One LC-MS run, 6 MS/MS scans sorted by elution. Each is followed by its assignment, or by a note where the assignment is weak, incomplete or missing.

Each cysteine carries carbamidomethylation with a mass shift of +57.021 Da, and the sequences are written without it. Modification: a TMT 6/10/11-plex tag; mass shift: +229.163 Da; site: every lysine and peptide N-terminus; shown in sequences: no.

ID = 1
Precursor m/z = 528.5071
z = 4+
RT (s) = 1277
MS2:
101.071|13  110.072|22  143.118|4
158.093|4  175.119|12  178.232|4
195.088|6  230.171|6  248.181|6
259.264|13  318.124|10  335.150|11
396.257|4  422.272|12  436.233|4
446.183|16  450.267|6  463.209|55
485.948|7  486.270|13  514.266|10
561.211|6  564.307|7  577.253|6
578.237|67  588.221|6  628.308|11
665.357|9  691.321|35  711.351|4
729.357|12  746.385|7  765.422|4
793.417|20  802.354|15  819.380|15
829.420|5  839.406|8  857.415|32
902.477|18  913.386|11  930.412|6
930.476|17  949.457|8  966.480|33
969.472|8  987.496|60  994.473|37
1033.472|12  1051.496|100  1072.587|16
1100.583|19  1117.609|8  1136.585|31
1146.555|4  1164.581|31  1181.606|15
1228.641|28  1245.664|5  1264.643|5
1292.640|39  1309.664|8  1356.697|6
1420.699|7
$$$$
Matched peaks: imm(Q) = 101.071, imm(H) = 110.072, y1-NH3 = 158.093, y1 = 175.119, internal HG = 195.088, cleaved tag = 230.171, y2-NH3 = 318.124, y2 = 335.150, internal QHGL = 436.233, y3-NH3 = 446.183, b2-CH4SO = 450.267, y3 = 463.209, a2 = 486.270, b2 = 514.266, y4-NH3 = 561.211, b3-CH4SO = 564.307, y4 = 578.237, b3 = 628.308, b4-CH4SO = 665.357, y5 = 691.321, b4-H2O = 711.351, b4 = 729.357, b5-CH4SO = 793.417, y6-NH3 = 802.354, y6 = 819.380, a5 = 829.420, b5-H2O = 839.406, b5 = 857.415, y7-NH3 = 930.412, b6-CH4SO = 930.476, a6 = 966.480, b7-CH4SO = 987.496, b6 = 994.473, b7 = 1051.496, b8-CH4SO = 1100.583, a8 = 1136.585, b8 = 1164.581, b9-CH4SO = 1228.641, a9 = 1264.643, b9 = 1292.640, b10-CH4SO = 1356.697, b10 = 1420.699
Top candidate: M[Oxidation]HNTQHGLQQLN[Deamidated]QCR (good, 90%); alternatively MH[Oxidation]NTQHGLQQLN[Deamidated]QCR (speculative, 5%)
The site of the modification is ambiguous.
Mods: oxidation on M1 and deamidation on N12
Mass error: -0.3 ppm
Bonds covered: 13 of 14
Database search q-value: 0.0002
Protein match: Uncharacterized protein YxeD (yxeD, P54943)
Taxon: Bacillus subtilis
Observed mass: 2109.999 Da
Order not shown by the fragments: M1-H2

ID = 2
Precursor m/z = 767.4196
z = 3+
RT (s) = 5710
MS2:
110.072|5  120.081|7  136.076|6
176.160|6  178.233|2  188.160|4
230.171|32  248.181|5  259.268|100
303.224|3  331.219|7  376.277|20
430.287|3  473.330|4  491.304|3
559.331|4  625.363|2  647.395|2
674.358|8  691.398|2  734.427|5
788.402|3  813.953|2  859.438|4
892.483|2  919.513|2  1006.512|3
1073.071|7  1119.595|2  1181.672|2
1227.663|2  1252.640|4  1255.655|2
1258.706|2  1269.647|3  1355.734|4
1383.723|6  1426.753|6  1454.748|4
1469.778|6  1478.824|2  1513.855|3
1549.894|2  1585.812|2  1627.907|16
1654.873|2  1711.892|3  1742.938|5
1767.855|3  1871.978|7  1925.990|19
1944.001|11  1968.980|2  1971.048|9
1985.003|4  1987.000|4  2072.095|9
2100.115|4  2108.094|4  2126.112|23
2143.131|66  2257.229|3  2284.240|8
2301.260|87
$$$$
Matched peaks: no assignments
Top candidate: unknown
Observed mass: 2299.237 Da

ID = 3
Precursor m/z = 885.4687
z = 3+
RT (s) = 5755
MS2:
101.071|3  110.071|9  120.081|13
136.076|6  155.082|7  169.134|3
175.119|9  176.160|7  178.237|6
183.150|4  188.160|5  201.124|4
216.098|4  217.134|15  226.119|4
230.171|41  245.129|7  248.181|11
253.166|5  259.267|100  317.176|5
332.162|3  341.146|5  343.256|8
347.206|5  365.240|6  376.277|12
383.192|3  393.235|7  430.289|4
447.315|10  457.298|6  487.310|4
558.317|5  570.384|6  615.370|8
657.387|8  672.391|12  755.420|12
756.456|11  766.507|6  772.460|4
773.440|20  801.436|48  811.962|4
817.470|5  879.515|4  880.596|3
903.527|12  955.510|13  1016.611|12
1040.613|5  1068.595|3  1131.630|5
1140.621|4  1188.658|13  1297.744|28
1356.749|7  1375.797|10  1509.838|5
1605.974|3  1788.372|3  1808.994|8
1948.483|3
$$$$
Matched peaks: imm(Q) = 101.071, imm(H) = 110.071, imm(F) = 120.081, y1 = 175.119, internal GPA = 226.119, cleaved tag = 230.171, internal GEPG = 341.146, b1 = 343.256, internal PGIN[Deamidated] = 383.192, y3-H2O = 393.235, b2 = 430.289, b3 = 487.310, y4 = 558.317, b4 = 615.370, y5 = 657.387, b5 = 672.391, y6 = 756.456, a6 = 773.440, b6 = 801.436, y7 = 903.527, b8 = 955.510, y8 = 1016.611, b9 = 1068.595, y9 = 1131.630, y10 = 1188.658, y12 = 1356.749
Top candidate: LSGQGEPGIN[Deamidated]GGPAGDLFVVFHVR via the M+1 peak (good, 85%)
Mods: deamidation on N10
Bonds covered: 17 of 23
Protein match: Chaperone protein DnaJ (dnaJ, P17631)
Taxon: Bacillus subtilis
Observed mass: 2653.384 Da (M+1 peak)
Order not shown by the fragments: P7-G8, N10-G12, P13-A14, F21-V23

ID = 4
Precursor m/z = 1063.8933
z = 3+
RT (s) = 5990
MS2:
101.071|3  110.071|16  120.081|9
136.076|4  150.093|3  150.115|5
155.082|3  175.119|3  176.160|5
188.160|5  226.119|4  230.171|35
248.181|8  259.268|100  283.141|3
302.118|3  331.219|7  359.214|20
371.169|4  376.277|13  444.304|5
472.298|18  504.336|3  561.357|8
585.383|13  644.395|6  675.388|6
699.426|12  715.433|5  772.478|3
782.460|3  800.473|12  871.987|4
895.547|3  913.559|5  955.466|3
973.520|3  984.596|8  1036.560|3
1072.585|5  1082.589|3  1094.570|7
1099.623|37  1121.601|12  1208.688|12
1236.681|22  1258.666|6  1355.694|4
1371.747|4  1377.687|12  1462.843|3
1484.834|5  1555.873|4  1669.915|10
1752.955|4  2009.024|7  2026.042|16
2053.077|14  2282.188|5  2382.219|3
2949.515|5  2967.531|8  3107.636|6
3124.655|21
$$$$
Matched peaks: imm(Q) = 101.071, imm(H) = 110.071, cleaved tag = 230.171, a1 = 331.219, b1 = 359.214, y1 = 376.277, a2 = 444.304, b2 = 472.298, y2 = 504.336, y3 = 561.357, b3 = 585.383, y4-CH4SO = 644.395, b4 = 699.426, y5-CH4SO = 715.433, a5 = 772.478, b5-H2O = 782.460, b5 = 800.473, b6-H2O = 895.547, b6 = 913.559, y7-CH4SO = 973.520, b7 = 984.596, y8-CH4SO = 1072.585, b8 = 1121.601, b9 = 1258.666, b10 = 1371.747, b11 = 1484.834, b12 = 1555.873, b13 = 1669.915, b14-H2O = 1752.955, b19 = 2282.188
Top candidate: ELLNTLADHLLANTPADVEEAM[Oxidation]GQK and a sodium ion in place of a proton (+21.982 Da), position not fixed by the fragments (good, 90%)
Protein match: Elongation factor Ts (tsf, P80700)
Taxon: Bacillus subtilis
Observed mass: 3188.658 Da

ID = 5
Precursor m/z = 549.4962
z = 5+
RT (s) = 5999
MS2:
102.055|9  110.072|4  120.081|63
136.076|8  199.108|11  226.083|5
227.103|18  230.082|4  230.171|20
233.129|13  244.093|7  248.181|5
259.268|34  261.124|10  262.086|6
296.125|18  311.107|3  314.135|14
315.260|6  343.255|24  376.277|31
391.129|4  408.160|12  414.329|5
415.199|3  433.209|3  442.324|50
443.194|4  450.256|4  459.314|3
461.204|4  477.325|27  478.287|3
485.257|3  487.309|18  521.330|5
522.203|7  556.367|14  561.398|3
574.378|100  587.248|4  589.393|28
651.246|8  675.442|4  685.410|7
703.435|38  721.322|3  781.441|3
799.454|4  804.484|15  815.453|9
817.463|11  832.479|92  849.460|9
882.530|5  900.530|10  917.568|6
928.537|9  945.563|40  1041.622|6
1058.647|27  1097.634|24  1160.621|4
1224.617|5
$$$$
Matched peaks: imm(E) = 102.055, imm(F) = 120.081, imm(Y) = 136.076, internal PT = 199.108, internal NE-H2O = 226.083, internal PE = 227.103, cleaved tag = 230.171, internal PY-CO = 233.129, internal NE = 244.093, internal PY = 261.124, internal M[Oxidation]N = 262.086, internal PES-H2O = 296.125, internal YM[Oxidation] = 311.107, internal PES = 314.135, a1 = 315.260, b1 = 343.255, y1 = 376.277, internal M[Oxidation]NE = 391.129, internal PYM[Oxidation] = 408.160, a2 = 414.329, b2 = 442.324, y2-H2O = 459.314, internal PESF = 461.204, y2 = 477.325, internal PYM[Oxidation]N = 522.203, y3-H2O = 556.367, a3 = 561.398, y3 = 574.378, b3 = 589.393, internal PYM[Oxidation]NE = 651.246, a4 = 675.442, y4-H2O = 685.410, b4 = 703.435, internal PESFPY = 721.322, y5-H2O = 799.454, a5 = 804.484, b5-NH3 = 815.453, y5 = 817.463, b5 = 832.479, a6 = 917.568, b6-NH3 = 928.537, b6 = 945.563, b7-NH3 = 1041.622, b7 = 1058.647, y8-CH4SO = 1160.621, y8 = 1224.617
Top candidate: LVFNEILPESFPYM[Oxidation]NEPTK via the M+1 peak (firm, 98%)
Mods: oxidation on M14
Bonds covered: 12 of 18
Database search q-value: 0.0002
Protein match: DNA-directed RNA polymerase subunit beta' (rpoC, P37871)
Taxon: Bacillus subtilis
Observed mass: 2742.445 Da (M+1 peak)
Order not shown by the fragments: P8-F11, P12-M14, N15-E16

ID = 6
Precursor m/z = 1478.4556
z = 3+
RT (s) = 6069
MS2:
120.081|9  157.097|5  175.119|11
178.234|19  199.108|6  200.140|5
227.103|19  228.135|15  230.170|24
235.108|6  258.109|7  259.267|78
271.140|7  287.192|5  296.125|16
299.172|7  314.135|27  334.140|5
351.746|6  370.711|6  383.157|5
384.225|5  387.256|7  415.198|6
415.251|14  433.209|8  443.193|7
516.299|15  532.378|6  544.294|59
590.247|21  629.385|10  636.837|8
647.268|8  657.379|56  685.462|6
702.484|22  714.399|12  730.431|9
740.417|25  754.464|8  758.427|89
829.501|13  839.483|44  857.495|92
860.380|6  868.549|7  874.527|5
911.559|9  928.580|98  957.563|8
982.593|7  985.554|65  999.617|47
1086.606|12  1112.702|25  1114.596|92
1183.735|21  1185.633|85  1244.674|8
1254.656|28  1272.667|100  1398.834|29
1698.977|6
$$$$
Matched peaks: imm(F) = 120.081, internal GV = 157.097, y1 = 175.119, internal PE-CO = 199.108, internal VQ-CO = 200.140, internal PE = 227.103, internal VQ = 228.135, cleaved tag = 230.170, internal SF = 235.108, internal QE = 258.109, internal GVN = 271.140, b1 = 287.192, internal SPE-H2O = 296.125, internal NIA = 299.172, internal SPE = 314.135, internal FEG = 334.140, y4^2 = 351.746, internal GVNI = 384.225, a2 = 387.256, b2 = 415.251, internal FEGV = 433.209, a3 = 516.299, y2 = 532.378, b3 = 544.294, internal PESFE = 590.247, a4 = 629.385, internal PESFEG = 647.268, b4 = 657.379, y4-NH3 = 685.462, y4 = 702.484, a5 = 730.431, b5-H2O = 740.417, internal PEAVK = 754.464, b5 = 758.427, a6 = 829.501, b6-H2O = 839.483, b6 = 857.495, y6-NH3 = 911.559, y6 = 928.580, a7 = 957.563, y7-NH3 = 982.593, b7 = 985.554, y7 = 999.617, a8 = 1086.606, y8 = 1112.702, b8 = 1114.596, y9 = 1183.735, b9 = 1185.633, a10 = 1244.674, b10-H2O = 1254.656, b10 = 1272.667, y11 = 1398.834, y15 = 1698.977
Top candidate: GQELTVQEASPESFEGVNIALFSAGGSVSQALAPEAVKR via the M+1 peak (good, 95%)
Mods: only the fixed ones
Bonds covered: 19 of 38
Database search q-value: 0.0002
Protein match: Aspartate-semialdehyde dehydrogenase (asd, Q04797)
Taxon: Bacillus subtilis
Observed mass: 4432.345 Da (M+1 peak)
Order not shown by the fragments: P11-A24, G25-V28, S29-Q30, P34-E35, A36-V37

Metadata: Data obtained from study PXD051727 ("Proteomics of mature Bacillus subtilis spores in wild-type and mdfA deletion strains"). The sample originates from Bacillus subtilis PY79. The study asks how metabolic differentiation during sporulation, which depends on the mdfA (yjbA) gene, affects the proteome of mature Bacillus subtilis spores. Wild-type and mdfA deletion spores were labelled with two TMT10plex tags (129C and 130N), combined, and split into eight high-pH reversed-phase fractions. Conditions of this sample: strain: PY79; material: mature spores; extract: high pH reversed-phase peptide fraction; fraction: 5. Digested with trypsin. The instrument was Orbitrap Fusion.